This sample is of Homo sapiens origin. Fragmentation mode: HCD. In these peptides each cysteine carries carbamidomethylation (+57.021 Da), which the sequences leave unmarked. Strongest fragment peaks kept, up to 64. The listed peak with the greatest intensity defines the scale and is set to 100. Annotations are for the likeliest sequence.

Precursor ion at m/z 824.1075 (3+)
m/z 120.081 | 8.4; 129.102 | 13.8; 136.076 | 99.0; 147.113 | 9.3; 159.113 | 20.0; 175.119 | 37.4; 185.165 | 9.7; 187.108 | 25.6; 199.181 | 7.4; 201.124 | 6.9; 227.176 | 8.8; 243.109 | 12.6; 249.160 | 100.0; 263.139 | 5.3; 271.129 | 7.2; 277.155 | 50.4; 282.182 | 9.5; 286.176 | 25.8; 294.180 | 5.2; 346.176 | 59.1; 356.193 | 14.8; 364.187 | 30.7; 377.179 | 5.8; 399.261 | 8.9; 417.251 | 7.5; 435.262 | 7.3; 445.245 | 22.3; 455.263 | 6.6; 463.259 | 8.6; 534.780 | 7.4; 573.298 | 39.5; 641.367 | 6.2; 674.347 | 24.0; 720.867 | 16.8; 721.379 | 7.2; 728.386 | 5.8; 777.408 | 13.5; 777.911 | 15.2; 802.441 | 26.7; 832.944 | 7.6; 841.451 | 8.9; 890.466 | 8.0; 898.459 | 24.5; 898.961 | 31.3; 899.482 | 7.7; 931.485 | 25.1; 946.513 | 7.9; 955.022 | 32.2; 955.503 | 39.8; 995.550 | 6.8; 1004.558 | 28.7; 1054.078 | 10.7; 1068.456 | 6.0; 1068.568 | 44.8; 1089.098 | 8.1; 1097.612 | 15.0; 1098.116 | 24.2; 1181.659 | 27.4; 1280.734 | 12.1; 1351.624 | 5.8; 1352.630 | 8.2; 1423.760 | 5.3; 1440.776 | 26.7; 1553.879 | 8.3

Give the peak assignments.
imm. Y 136.076, int SV-CO 159.113, y(1) 175.119, int SV 187.108, int LS 201.124, int NQ 243.109, a(2) 249.160, b(2) 277.155, int SVV 286.176, b(3)-H2O 346.176, int LNQ 356.193, b(3) 364.187, y(3) 377.179, int LSVV 399.261, a(4) 435.262, b(4)-H2O 445.245, int VLNQ 455.263, b(4) 463.259, y(9)^2+ 534.780, y(5) 573.298, y(6) 674.347, y(12)^2+ 720.867, y(13)^2+ 777.408, y(13)^2+ isotope 777.911, y(7) 802.441, y(15)^2+ 898.459, y(15)^2+ isotope 898.961, y(8) 931.485, y(18)^2+ 1054.078

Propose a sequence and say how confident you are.
YLSVVLNQLCVLHEKTPVSDR
Estimated confidence: 99%

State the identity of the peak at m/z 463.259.
That peak, m/z 463.259, is b(4): the first 4 residues (YLSV), charge 1+.

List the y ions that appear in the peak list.
y1, y3, y5, y6, y7, y8, y9, y12, y13, y15 and y18.

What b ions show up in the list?
b2, b3 and b4.